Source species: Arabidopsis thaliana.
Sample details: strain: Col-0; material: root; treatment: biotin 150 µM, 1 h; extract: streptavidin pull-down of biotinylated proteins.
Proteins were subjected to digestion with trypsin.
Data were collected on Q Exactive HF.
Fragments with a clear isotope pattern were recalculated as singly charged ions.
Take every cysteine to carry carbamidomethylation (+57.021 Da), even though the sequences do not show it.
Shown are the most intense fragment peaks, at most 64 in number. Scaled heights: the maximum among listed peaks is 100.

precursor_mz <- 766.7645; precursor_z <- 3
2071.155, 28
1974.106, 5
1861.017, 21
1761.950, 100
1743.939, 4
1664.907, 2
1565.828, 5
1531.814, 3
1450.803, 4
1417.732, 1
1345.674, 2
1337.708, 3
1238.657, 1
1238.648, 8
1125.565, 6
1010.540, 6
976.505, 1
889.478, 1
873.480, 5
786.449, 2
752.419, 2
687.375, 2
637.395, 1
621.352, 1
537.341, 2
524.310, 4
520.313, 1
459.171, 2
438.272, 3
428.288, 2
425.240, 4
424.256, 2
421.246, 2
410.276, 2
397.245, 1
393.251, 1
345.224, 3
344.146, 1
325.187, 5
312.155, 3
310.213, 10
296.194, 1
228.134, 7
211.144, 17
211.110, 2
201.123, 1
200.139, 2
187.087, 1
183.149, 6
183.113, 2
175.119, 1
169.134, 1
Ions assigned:
m/z 175.119: y1
m/z 183.149: PL-CO internal
m/z 200.139: a2
m/z 211.110: b2-NH3
m/z 211.144: PL internal
m/z 228.134: b2
m/z 310.213: PLV internal
m/z 312.155: PVD internal
m/z 325.187: b3
m/z 345.224: y3
m/z 410.276: a4
m/z 421.246: b4-NH3
m/z 424.256: NPLV internal
m/z 425.240: PVDL internal
m/z 438.272: b4
m/z 520.313: b5-NH3
m/z 524.310: PVDLV internal
m/z 537.341: b5
m/z 637.395: PVDLVI internal
m/z 687.375: y6
m/z 786.449: y7
m/z 873.480: y8
m/z 1010.540: y9
m/z 1125.565: y10
m/z 1238.648: y11
m/z 1337.708: y12
m/z 1450.803: y13
m/z 1565.828: y14
m/z 1664.907: y15
m/z 1743.939: y16-H2O
m/z 1761.950: y16
m/z 1861.017: y17
m/z 1974.106: y18
m/z 2071.155: y19
Possible identities:
- INPLVPVDLVIDHSVQVDVAR	99%
Chemical formula: C103H172N28O31; Theoretical neutral mass: 2297.2743 Da; Mass error: -1.2 ppm; Cleavages seen: 16 of 20; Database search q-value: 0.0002; Neutral mass: 2297.272 Da; Residues whose order the peaks leave open: I1-N2, Q16-D18, V19-A20